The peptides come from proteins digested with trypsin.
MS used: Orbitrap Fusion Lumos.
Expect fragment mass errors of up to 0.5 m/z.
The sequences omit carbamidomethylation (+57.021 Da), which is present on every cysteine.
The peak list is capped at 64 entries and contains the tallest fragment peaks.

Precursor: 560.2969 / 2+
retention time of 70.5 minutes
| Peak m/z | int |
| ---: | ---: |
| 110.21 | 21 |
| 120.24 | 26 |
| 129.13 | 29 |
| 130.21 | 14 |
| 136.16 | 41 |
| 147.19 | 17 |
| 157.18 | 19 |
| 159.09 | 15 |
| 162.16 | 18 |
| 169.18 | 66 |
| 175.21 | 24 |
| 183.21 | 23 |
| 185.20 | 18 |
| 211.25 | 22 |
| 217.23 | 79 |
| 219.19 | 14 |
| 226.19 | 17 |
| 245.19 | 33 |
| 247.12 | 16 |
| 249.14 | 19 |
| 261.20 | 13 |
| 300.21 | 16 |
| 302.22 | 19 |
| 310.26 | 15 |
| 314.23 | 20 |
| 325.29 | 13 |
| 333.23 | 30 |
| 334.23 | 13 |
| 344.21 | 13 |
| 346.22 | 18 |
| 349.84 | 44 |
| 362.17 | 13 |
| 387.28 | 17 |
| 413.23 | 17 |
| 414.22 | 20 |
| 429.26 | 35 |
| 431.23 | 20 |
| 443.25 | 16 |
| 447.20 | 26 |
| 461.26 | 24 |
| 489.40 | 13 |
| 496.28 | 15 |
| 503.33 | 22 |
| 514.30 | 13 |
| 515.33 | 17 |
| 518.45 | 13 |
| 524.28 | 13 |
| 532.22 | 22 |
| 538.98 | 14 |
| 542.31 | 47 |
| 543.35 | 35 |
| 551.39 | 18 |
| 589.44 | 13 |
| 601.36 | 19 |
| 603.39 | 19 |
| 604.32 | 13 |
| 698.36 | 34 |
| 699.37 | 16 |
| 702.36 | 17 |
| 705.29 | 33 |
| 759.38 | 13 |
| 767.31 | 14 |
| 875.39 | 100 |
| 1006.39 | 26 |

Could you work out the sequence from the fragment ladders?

For precursor m/z 560.2969 and charge 2+: neutral mass 1118.579 Da.

Take water plus a proton (19.018) as the start and read the y series from the C-terminus:
y1 147.19: +128.17 = K/Q
y2 333.23: +186.04 = W
y4 503.33: +170.10 = a gap that fits A + V, or G + L/I (order open)
y6 705.29: +201.96 = a gap that fits A + M, or D + S, or T + T (order open)
y8 875.39: +170.10 = a gap that fits A + V, or G + L/I (order open)
y9 1006.39: +131.00 = M
Last y -> MH+ (whole peptide): 113.20 = L/I

The b-ion series, read from the N-terminus, with a start of 1.007 (one proton):
b2 245.19: +244.18 = a gap that fits D + E, or F + P, or L/I + M, or M(+15.99) + P (order open)
b3 302.22: +57.03 = G

Joining the ladders at b 302.22 and y 705.29: 113.08 = L/I

So far the sequence reads LMGL<201.96><170.10>W(K/Q), with masses in place of the unread parts. Leu and Ile weigh the same, so both are written L.

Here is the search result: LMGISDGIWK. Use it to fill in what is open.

SD accounts for the 201.96 gap (calc. 202.059).
GI accounts for the 170.10 gap (calc. 170.106).
Calculated mass 1118.579 Da; observed 1118.579 Da.

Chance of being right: 99%
Matched peaks:
y1-H2O: 129.13
y1: 147.19
W immonium: 159.09
a2: 217.23
b2: 245.19
b3: 302.22
y2: 333.23
a4: 387.28
y3-NH3 or y8-H2O^2: 429.26
y4: 503.33
parent-H2O^2: 551.39
y6: 705.29
y8: 875.39
y9: 1006.39